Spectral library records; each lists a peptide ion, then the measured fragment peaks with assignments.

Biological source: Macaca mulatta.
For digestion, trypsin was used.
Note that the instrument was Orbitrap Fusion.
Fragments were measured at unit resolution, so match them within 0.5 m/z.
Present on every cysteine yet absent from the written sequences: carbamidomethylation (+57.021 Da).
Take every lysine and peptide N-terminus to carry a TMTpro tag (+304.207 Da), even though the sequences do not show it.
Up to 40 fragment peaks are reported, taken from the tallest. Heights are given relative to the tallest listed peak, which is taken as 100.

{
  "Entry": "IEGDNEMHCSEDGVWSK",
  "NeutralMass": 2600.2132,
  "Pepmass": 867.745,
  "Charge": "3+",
  "peaks": [[451.36,27.1,"y1"],[538.38,47.8,"y2"],[615.82,26.3,"b8++"],[616.87,17.3],[693.84,16.2],[695.91,18.6,"b9++"],[717.43,33.8],[719.44,28.2,"b4"],[723.42,16.5],[724.45,100.0,"y3"],[725.44,20.3,"y3 13C"],[742.43,17.7],[754.94,18.5,"y10++"],[773.54,18.4],[803.88,22.6,"b11++"],[823.54,36.7,"y4"],[835.50,42.7],[835.98,16.6],[852.38,26.9,"b12-H2O++"],[855.87,22.4],[880.62,55.5,"y5"],[881.55,22.0,"y5 13C"],[889.96,38.3,"b13++"],[890.47,18.3],[925.48,38.3],[926.04,19.6],[939.48,96.1,"b14++"],[939.96,47.3],[940.50,21.2],[962.52,21.6,"b6"],[1032.52,34.5,"b15++"],[1054.43,19.3],[1055.53,22.8],[1067.07,17.5,"b16-H2O++"],[1093.54,45.1,"b7"],[1096.68,47.0],[1211.70,26.8,"y8"],[1220.63,20.3],[1230.65,20.3,"b8"],[1371.66,17.0,"y9"]]
}
Match probability: 99%